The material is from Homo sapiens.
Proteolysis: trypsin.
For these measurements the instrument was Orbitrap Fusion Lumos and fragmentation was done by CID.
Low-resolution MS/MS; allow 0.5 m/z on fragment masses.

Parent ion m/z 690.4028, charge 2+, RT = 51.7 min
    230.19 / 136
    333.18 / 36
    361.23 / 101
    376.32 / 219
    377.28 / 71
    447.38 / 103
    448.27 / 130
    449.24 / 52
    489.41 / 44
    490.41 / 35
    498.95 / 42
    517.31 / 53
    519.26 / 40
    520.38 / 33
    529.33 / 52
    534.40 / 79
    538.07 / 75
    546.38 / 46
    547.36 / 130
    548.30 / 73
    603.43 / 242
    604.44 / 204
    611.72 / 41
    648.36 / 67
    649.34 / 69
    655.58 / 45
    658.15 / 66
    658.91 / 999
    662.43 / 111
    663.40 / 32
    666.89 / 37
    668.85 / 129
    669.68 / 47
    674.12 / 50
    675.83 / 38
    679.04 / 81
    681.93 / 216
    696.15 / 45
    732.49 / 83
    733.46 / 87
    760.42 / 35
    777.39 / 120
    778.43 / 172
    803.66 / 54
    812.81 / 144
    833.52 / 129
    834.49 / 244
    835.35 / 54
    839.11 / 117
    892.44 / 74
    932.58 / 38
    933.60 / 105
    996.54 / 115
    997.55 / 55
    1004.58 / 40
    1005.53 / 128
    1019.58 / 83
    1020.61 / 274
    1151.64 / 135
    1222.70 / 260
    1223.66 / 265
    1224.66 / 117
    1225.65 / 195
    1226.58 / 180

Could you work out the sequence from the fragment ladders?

Neutral mass 1378.791 Da (precursor m/z 690.4028, 2+).

With water plus a proton (19.018) as the starting point, the y ladder from the C-terminus reads:
y1 376.32: +357.30 = K(+229.16)
y2 489.41: +113.09 = L/I
y3 546.38: +56.97 = G
y4 603.43: +57.05 = G
y5 732.49: +129.06 = E
y6 833.52: +101.03 = T
y7 932.58: +99.06 = V
y8 1019.58: +87.00 = S
Remainder from the last y ion to MH+: 360.22 = M with the terminal +229.16

b series (read from the N-terminus; start 1.007, a proton):
b1 361.23: +360.22 = M with the terminal +229.16
b2 448.27: +87.04 = S
b3 547.36: +99.09 = V
b4 648.36: +101.00 = T
b5 777.39: +129.03 = E
b6 834.49: +57.10 = G
b8 1004.58: +170.09 = a gap that could be A + V, or G + L/I
The last b ion falls 357.21 short of MH+ minus water, which corresponds to K(+229.16)

This spectrum was matched to (tmt)-MSVTEGGIK(tmt), which has a computed mass of 1378.790 Da. Caveat: nothing in these steps tells L from I.

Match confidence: high, 99%
Fragment ions: 333.18: a1, 361.23: b1, 376.32: y1, 377.28: y1 isotope, 448.27: b2, 449.24: b2 isotope, 489.41: y2, 519.26: a3, 529.33: b3-18, 546.38: y3, 547.36: b3, 603.43: y4, 648.36: b4, 732.49: y5, 760.42: b5-17, 777.39: b5, 833.52: y6, 834.49: b6, 835.35: b6 isotope, 932.58: y7, 1004.58: b8, 1019.58: y8